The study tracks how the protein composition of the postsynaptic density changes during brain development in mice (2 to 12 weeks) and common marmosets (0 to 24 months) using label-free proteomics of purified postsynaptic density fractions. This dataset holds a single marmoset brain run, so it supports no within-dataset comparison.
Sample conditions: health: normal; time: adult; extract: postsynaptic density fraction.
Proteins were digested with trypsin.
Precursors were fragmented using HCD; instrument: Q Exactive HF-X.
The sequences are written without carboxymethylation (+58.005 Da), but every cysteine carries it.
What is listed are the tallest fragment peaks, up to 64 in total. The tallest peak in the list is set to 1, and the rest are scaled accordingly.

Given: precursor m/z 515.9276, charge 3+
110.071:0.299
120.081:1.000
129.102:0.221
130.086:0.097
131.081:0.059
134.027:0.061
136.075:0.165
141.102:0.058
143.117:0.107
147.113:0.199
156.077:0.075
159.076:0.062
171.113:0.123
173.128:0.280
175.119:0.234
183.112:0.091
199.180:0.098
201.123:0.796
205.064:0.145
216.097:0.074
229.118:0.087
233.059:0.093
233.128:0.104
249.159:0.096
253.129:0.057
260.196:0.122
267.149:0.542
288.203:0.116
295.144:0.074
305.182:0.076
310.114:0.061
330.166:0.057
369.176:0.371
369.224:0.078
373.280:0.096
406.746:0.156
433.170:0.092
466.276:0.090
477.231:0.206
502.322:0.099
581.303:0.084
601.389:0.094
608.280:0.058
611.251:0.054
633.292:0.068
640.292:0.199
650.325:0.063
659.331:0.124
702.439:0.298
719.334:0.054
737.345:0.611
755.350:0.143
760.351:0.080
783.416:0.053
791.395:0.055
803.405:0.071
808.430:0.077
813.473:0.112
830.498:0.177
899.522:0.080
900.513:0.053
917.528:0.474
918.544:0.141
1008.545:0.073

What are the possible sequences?
DIDGHTVNLDKYR
Reliability: 0.99
Alternative assignments: none found

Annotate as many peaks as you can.
110.07 [immonium H] | 136.08 [immonium Y] | 175.12 [y1] | 201.12 [a2] | 229.12 [b2] | 310.11 [int(DGH)] | 466.28 [y3] | 581.30 [y4] | 650.33 [y11-H2O++] | 659.33 [y11++] | 808.43 [y6] | 1008.55 [y8]
Likely interfering peptide: ISQTVEILK, charge 2, m/z 515.81; its peaks: 147.11 [y1] | 260.20 [y2] | 373.28 [y3] | 502.32 [y4] | 601.39 [y5] | 702.44 [y6] | 830.50 [y7] | 917.53 [y8]